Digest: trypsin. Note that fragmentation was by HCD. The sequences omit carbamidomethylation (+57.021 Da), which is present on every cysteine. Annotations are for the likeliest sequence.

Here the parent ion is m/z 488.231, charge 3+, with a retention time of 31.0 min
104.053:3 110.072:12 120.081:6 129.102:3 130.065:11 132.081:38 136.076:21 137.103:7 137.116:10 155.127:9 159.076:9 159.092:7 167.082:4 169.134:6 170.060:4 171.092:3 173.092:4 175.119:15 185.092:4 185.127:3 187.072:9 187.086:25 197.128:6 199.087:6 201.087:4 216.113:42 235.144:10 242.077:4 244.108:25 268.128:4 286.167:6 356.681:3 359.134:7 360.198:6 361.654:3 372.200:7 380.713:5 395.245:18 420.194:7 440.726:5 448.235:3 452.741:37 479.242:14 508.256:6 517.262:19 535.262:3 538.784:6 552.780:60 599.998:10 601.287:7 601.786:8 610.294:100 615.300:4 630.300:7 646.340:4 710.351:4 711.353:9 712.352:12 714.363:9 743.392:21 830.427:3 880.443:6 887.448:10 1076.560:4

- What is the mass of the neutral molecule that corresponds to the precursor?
  1461.671 Da, the result of (m/z minus 1.00728) times 3.

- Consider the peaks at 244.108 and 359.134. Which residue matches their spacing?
  The spacing comes out at 115.026. That corresponds to aspartate (D), residue mass 115.027.

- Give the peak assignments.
  175.119 -> y1, 360.198 -> y3, 380.713 -> y6 2+, 452.741 -> y8 2+, 517.262 -> y9 2+, 552.780 -> y10 2+, 610.294 -> y11 2+, 244.108 -> b2, 359.134 -> b3, 646.340 -> y5-NH3, 743.392 -> y6-NH3, 372.200 -> y6-NH3 2+, 830.427 -> y7-NH3, 887.448 -> y8-NH3, 508.256 -> y9-H2O 2+, 601.287 -> y11-H2O 2+, 601.786 -> y11-NH3 2+, 216.113 -> a2, 159.076 -> internal-DA-CO, 167.082 -> internal-SP-H2O, 173.092 -> internal-AE-CO, 185.092 -> internal-SP, 187.072 -> internal-DA, 201.087 -> internal-AE, 120.081 -> Imm-F, 159.092 -> Imm-W

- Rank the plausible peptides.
  GWDAEGSPFRGQR (firm, 99%)

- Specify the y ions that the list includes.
  y1, y3, y6, y8, y9, y10 and y11.